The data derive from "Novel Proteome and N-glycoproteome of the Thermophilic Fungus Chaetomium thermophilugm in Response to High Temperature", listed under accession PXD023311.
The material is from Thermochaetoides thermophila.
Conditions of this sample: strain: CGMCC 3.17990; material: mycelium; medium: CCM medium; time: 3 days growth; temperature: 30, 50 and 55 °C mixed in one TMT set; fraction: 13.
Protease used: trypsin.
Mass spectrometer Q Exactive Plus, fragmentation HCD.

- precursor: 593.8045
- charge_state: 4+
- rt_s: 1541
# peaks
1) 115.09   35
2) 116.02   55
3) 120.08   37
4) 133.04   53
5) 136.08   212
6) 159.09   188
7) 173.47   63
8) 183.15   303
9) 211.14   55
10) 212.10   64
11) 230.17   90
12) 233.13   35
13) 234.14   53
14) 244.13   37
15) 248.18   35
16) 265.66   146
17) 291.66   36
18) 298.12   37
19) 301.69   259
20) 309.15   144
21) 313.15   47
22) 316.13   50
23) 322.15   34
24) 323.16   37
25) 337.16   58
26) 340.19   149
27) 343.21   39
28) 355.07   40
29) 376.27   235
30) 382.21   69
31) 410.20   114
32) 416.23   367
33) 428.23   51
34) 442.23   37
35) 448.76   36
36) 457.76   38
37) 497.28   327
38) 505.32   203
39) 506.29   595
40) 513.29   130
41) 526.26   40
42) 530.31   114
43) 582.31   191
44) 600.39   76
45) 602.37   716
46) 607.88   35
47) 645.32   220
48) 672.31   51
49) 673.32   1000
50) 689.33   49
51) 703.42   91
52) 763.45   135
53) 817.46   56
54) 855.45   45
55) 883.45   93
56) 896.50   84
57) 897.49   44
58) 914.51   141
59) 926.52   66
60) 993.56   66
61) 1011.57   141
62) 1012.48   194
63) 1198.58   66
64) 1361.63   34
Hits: {"[TMT6plex]-GEPC[Carbamidomethyl]PIEWYPPNTPEK[TMT6plex]": "firm"}
Chemical formula: C103[13C]8H164N22[15N]2O31S
Monoisotopic mass: 2371.1924 Da
Share of listed intensity explained: 79%
Protein's organism: Chaetomium thermophilum
Order not fixed by the main ion series: G1-E2, P5-I6, E7-W8
Assignments: 673.32 is b4 | 602.37 is y3 | 506.29 is y7²⁺ | 416.23 is b2 | 497.28 is y7-H2O²⁺ | 183.15 is int. PI-CO | 301.69 is y3²⁺ | 376.27 is y1 | 645.32 is a4 | 136.08 is Imm-Y | 505.32 is y2 | 159.09 is Imm-W | 340.19 is int. PIE | 309.15 is int. PPN | 914.51 is y6 | 1011.57 is y7 | 513.29 is b3 | 410.20 is int. PPNT | 883.45 is b6 | 703.42 is y4 | 230.17 is cleaved tag | 896.50 is y6-H2O | 993.56 is y7-H2O | 1198.58 is b8 | 212.10 is int. PN | 817.46 is y5 | 211.14 is int. PI | 133.04 is Imm-C(cam) | 316.13 is int. EW | 689.33 is int. PIEWY | 313.15 is int. PNT | 855.45 is a6 | 526.26 is int. PIEW | 343.21 is y4-H2O²⁺ | 457.76 is y6²⁺ | 298.12 is int. EW-H2O | 448.76 is y6-H2O²⁺ | 1361.63 is b9